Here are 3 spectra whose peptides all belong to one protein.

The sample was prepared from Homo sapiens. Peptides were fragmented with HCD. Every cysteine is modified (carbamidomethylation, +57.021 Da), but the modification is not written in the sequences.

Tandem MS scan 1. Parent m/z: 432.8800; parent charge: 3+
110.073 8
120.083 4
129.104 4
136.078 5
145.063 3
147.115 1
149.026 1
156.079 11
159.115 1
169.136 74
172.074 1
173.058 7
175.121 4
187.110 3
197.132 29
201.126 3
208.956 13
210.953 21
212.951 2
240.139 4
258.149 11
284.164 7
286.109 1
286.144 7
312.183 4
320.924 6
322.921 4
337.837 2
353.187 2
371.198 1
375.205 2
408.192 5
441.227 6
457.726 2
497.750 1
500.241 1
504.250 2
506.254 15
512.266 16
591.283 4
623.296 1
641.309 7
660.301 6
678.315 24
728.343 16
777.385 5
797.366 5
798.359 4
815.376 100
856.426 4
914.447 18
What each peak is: 110.073 (imm(H)); 145.063 (a2); 156.079 (y1); 159.115 (int VS-CO); 169.136 (int PV-CO); 173.058 (b2); 187.110 (int VS); 197.132 (int PV); 258.149 (a3); 284.164 (int PVS); 286.144 (b3); 312.183 (y2); 337.837 (y9+++); 371.198 (int PVSS); 408.192 (y7++); 441.227 (y3); 457.726 (y8++); 500.241 (int PVSSE); 506.254 (y9++); 512.266 (y4); 623.296 (y5-H2O); 641.309 (y5); 728.343 (y6); 797.366 (y7-H2O); 815.376 (y7); 914.447 (y8)
Candidates:
#1 DGIPVSSEAERH, 99%

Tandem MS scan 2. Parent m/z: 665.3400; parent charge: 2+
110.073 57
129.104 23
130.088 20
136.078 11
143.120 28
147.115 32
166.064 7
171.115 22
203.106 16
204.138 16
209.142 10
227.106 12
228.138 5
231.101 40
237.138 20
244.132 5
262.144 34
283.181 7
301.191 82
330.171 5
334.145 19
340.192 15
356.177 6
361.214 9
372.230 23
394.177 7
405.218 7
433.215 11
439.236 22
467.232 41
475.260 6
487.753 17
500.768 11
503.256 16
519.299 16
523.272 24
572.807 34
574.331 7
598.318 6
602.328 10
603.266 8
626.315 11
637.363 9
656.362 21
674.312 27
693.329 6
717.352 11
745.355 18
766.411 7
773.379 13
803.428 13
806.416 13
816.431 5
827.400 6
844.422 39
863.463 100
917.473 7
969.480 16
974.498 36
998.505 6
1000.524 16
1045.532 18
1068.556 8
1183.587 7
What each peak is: 110.073 (imm(H)); 129.104 (y1-H2O); 130.088 (y1-NH3); 136.078 (imm(Y)); 147.115 (y1); 203.106 (a2); 231.101 (b2); 244.132 (y2-H2O); 262.144 (y2); 330.171 (b3); 340.192 (int PEL); 361.214 (y3); 439.236 (a4); 467.232 (b4); 500.768 (y8++); 503.256 (int PELY); 602.328 (int PELYV); 637.363 (y5); 693.329 (b6); 717.352 (int PELYVD); 766.411 (y6); 806.416 (b7); 863.463 (y7); 969.480 (b8); 1000.524 (y8); 1068.556 (b9); 1183.587 (b10)
Candidates:
#1 TEVHPELYVDK, 90%

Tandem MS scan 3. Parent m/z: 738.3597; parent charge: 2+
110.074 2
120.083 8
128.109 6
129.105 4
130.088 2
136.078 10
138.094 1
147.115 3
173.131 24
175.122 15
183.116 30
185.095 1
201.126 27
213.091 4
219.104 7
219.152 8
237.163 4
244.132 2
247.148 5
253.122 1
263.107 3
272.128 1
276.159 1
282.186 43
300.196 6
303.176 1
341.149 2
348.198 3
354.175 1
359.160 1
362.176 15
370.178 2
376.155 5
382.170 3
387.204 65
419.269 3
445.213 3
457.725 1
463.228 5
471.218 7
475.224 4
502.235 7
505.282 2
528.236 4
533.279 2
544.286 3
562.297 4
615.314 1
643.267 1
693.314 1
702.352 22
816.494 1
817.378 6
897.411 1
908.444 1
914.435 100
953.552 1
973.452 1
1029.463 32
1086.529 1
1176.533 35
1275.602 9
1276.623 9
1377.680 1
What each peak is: 120.083 (imm(F)); 173.131 (a2); 175.122 (y1); 183.116 (b2-H2O); 185.095 (int DP-CO); 201.126 (b2); 213.091 (int DP); 219.152 (int VF-CO); 247.148 (int VF); 263.107 (int FD); 282.186 (b3-H2O); 300.196 (b3); 348.198 (int TVF); 362.176 (int VFD); 370.178 (y3-NH3); 387.204 (y3); 457.725 (y8++); 463.228 (int TVFD); 502.235 (y4); 528.236 (int PDSLD); 544.286 (b5-H2O); 562.297 (b5); 615.314 (y5); 702.352 (y6); 817.378 (y7); 897.411 (y8-NH3); 914.435 (y8); 1029.463 (y9); 1176.533 (y10); 1275.602 (y11)
Candidates:
#1 VTVFDPDSLDPDR, 99%

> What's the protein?
Endoplasmic reticulum-Golgi intermediate compartment protein 3 (ERGIC3, Q9Y282).

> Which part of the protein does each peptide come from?
TEVHPELYVDK (52-62), DGIPVSSEAERH (111-122), VTVFDPDSLDPDR (129-141).

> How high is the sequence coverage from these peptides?
Residue count: 36 covered of 383 total (9%).